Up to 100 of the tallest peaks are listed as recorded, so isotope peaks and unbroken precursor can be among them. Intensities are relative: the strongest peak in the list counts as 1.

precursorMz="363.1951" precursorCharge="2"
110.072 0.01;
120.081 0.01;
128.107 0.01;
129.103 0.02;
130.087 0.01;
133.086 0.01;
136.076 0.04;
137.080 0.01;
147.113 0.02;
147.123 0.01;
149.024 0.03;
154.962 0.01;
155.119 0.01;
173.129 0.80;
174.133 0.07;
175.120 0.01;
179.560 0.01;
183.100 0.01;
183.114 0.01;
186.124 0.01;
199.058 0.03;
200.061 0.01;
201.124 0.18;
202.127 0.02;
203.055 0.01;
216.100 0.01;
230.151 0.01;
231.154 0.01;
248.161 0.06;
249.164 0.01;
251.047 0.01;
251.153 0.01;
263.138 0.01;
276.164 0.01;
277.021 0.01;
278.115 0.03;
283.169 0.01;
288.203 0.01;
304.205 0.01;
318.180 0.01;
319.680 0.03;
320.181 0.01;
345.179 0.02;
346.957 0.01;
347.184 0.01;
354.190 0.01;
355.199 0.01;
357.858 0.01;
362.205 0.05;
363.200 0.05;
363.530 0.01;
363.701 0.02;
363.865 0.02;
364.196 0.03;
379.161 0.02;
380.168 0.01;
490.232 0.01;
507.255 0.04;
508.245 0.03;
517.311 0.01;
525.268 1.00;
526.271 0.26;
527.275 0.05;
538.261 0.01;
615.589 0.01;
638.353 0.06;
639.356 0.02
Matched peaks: 147.113 y1 +K | 248.161 y2 +T | 525.268 y4 +YN | 263.138 y4++ | 638.353 y5 +L | 319.680 y5++ | 201.124 b2 +SL | 129.103 y1-H2O | 130.087 y1-NH3 | 230.151 y2-H2O | 345.179 y3-NH3 | 507.255 y4-H2O | 508.245 y4-NH3 | 183.114 b2-H2O | 173.129 a2 | 354.190 precursor-H2O++ | 216.100 internal NT | 278.115 internal YN | 379.161 internal YNT | 136.076 imm(Y) | 137.080 imm(Y) M+1 | 174.133 a2 M+1 | 202.127 b2 M+1 | 231.154 y2-H2O M+1 | 249.164 y2 M+1 | 320.181 y5++ M+1 | 380.168 internal YNT M+1 | 526.271 y4 M+1 | 527.275 y4 M+2 | 639.356 y5 M+1
Sequence: SLYNTK (moderate, 80%); or SIYNTK (very weak, 15%)
I/L variants: identical fragment masses.
Precursor neutral mass: 724.376 Da

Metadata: This one is from Homo sapiens. Digestion: trypsin. Fragmentation by HCD.